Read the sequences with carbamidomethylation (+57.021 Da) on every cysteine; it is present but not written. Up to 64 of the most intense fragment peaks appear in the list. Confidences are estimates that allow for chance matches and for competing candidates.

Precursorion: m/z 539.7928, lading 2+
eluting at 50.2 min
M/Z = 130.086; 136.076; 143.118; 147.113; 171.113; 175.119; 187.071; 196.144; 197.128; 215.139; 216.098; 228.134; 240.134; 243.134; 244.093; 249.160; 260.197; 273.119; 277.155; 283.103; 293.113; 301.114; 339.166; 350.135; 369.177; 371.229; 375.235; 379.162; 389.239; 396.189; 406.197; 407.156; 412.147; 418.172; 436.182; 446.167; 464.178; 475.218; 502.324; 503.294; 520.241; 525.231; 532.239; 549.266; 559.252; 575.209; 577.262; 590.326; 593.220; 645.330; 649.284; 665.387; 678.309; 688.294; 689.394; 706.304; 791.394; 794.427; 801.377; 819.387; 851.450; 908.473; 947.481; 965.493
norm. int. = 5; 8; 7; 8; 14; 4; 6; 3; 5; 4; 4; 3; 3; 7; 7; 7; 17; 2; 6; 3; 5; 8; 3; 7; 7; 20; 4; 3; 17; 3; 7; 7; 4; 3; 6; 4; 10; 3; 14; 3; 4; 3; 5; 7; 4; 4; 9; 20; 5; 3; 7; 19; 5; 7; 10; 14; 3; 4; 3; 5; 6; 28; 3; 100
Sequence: IGGGEYIELK - 99%
Mods: none
Matched intensity: 70%
Bonds covered: 9 of 9
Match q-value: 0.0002
Stretches of unproven order: none
Fragment matches: y1 at 147.113 | y2 at 260.197 | y3 at 389.239 | y4 at 502.324 | y5 at 665.387 | y6 at 794.427 | y7 at 851.450 | y8 at 908.473 | y9 at 965.493 | b2 at 171.113 | b3 at 228.134 | b6 at 577.262 | b8 at 819.387 | y1-NH3 at 130.086 | y3-H2O at 371.229 | y9-H2O at 947.481 | b5-H2O at 396.189 | b6-H2O at 559.252 | b8-H2O at 801.377 | a2 at 143.118 | a6 at 549.266 | a8 at 791.394 | internal GE at 187.071 | internal IE-CO at 215.139 | internal IE at 243.134 | internal GGE at 244.093 | internal YI-CO at 249.160 | internal YI at 277.155 | internal EY at 293.113 | internal GGGE at 301.114 | internal GEY at 350.135 | internal EYI at 406.197 | internal GGEY at 407.156 | Imm-Y at 136.076
Likely co-fragmented peptide: QLDEKEALVSQLSR, 3+, precursor 539.29. Ions: y1 at 175.119 | y3 at 375.235 | y4 at 503.294 | y5 at 590.326 | y6 at 689.394

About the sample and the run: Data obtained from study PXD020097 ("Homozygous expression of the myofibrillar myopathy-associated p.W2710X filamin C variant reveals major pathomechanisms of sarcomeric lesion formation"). Organism of origin: Mus musculus. Experimental condition: material: soleus muscle fiber sarcoplasm, laser-microdissected; extract: tryptic digest. Digested with trypsin. Acquisition was done on Q Exactive.